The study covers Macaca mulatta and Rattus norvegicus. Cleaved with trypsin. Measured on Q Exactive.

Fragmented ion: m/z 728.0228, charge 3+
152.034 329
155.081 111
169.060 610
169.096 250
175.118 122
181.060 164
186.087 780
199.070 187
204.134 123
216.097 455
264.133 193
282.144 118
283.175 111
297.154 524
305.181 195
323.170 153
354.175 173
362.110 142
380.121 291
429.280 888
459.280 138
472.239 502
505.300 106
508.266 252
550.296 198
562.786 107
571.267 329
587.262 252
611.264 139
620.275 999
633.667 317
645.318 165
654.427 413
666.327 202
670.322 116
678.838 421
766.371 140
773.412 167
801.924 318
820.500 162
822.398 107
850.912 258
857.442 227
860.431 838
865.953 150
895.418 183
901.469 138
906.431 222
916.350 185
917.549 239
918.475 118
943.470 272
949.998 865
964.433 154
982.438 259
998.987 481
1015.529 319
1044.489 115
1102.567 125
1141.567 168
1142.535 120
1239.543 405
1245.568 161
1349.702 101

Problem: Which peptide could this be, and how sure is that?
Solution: GQPAQGPVSEESPPS[Phospho]PKPGKK (99%)

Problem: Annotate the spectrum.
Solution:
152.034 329 none
155.081 111 none
169.060 610 b2-NH3
169.096 250 none
175.118 122 none
181.060 164 none
186.087 780 b2
199.070 187 none
204.134 123 none
216.097 455 none
264.133 193 int SPP-H2O
282.144 118 int SPP
283.175 111 int KPG
297.154 524 int QPA
305.181 195 none
323.170 153 none
354.175 173 b4
362.110 142 int PPS[Phospho]
380.121 291 none
429.280 888 y4
459.280 138 y9-H3PO4(2+)
472.239 502 none
505.300 106 none
508.266 252 y9(2+)
550.296 198 int PAQGPV
562.786 107 none
571.267 329 none
587.262 252 none
611.264 139 none
620.275 999 none
633.667 317 none
645.318 165 none
654.427 413 y6
666.327 202 y19(3+)
670.322 116 none
678.838 421 none
766.371 140 none
773.412 167 y15-H3PO4(2+)
801.924 318 y16-H3PO4(2+)
820.500 162 y8-H3PO4
822.398 107 none
850.912 258 y16(2+)
857.442 227 none
860.431 838 none
865.953 150 y17-H3PO4(2+)
895.418 183 none
901.469 138 none
906.431 222 y17-NH3(2+)
916.350 185 none
917.549 239 y9-H3PO4
918.475 118 y8
943.470 272 none
949.998 865 y19-H3PO4(2+)
964.433 154 none
982.438 259 none
998.987 481 y19(2+)
1015.529 319 y9
1044.489 115 none
1102.567 125 y10
1141.567 168 none
1142.535 120 none
1239.543 405 none
1245.568 161 none
1349.702 101 y13-H3PO4